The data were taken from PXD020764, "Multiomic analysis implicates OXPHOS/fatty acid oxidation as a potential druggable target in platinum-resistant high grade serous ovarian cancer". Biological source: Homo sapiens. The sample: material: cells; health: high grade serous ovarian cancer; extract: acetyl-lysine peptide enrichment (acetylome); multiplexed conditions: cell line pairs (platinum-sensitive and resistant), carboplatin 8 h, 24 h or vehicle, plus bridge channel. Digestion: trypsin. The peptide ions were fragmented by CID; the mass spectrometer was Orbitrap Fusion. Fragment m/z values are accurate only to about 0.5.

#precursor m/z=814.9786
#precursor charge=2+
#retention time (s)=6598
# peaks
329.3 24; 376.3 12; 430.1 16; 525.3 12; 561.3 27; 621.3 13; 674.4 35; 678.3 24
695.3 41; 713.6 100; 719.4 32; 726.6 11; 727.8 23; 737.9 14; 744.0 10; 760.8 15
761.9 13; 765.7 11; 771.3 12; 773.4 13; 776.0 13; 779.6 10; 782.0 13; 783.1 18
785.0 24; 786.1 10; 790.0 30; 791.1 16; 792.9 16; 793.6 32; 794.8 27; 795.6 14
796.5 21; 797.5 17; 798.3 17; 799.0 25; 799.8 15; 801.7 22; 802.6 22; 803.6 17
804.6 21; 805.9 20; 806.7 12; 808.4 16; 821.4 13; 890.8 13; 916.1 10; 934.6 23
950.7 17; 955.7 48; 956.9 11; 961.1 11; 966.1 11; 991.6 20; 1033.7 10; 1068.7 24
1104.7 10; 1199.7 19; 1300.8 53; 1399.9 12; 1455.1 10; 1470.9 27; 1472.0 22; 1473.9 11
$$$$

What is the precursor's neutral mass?
1627.943 Da = 2 × (m/z − 1.00728).

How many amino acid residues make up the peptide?
The peptide is 12 residues long.

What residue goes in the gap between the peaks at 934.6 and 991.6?
A residue mass of 57.0, that of glycine (G), matches the observed gap of 57.0.

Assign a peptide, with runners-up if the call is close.
[TMT6plex]-VTMLFLGLHNVR
Chance of being right: 99%

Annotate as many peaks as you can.
525.3 -> y4, 695.3 -> y6, 808.4 -> y7, 955.7 -> y8, 1068.7 -> y9, 1199.7 -> y10, 1300.8 -> y11, 329.3 -> b1, 561.3 -> b3, 674.4 -> b4, 821.4 -> b5, 934.6 -> b6, 991.6 -> b7, 1104.7 -> b8, 793.6 -> a5, 678.3 -> y6-NH3 or b10(2+), 805.9 -> p-H2O(2+), 956.9 -> y8 isotope

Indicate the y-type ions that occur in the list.
y4, y6, y7, y8, y9, y10 and y11.